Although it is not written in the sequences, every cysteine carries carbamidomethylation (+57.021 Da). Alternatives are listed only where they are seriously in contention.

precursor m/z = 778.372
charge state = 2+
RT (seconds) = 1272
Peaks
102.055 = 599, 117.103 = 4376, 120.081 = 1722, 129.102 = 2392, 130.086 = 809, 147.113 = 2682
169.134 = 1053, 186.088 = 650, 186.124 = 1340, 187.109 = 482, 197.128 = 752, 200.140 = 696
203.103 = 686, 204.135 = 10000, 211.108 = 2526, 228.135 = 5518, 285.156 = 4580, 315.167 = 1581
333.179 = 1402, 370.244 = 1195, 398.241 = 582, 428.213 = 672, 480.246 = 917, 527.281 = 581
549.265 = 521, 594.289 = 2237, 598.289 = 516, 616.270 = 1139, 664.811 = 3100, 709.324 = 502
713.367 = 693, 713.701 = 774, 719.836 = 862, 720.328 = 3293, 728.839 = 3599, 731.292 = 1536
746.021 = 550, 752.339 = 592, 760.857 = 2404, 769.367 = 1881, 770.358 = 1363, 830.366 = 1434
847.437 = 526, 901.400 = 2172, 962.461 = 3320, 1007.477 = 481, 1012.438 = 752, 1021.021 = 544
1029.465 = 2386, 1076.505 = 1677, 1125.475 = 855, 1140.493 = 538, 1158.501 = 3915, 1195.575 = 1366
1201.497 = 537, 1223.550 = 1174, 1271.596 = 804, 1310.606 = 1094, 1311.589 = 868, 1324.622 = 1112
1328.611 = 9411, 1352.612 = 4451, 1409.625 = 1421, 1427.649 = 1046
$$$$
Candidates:
- VQGLEQAVDNFEGK plus a sodium ion in place of a proton (+21.982 Da), site not determined (probable, 90%)
Protein: BAG family molecular chaperone regulator 3 (BAG3, O95817); Position in protein: 432-445; Organism: Homo sapiens; Measured neutral mass: 1554.729 Da
What each peak is:
204.135  y2
1328.611  y12
228.135  b2
285.156  b3
1352.612  b12
1158.501  y10
728.839  y13^2
962.461  b9
720.328  y13-NH3^2
664.811  y12^2
147.113  y1
211.108  b2-NH3
129.102  y1-H2O
1029.465  y9
594.289  y5
901.400  y8
769.367  precursor-H2O^2
120.081  imm F
1076.505  b10
315.167  y3-H2O
731.292  y6
830.366  y7
1409.625  b13
333.179  y3
186.124  y2-H2O
370.244  a4
1324.622  a12
1310.606  y12-H2O
480.246  y4
1311.589  y12-NH3
719.836  y13-H2O^2
130.086  y1-NH3
1271.596  y11
1012.438  y9-NH3
200.140  a2
428.213  internal QGLE
186.088  internal QG
102.055  imm E
398.241  b4
527.281  b5
1140.493  y10-H2O
187.109  y2-NH3

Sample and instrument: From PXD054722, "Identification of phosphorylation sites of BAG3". Origin (species): Homo sapiens. Digestion protease: trypsin. Mass spectrometer: Q Exactive. Fragmentation method: HCD.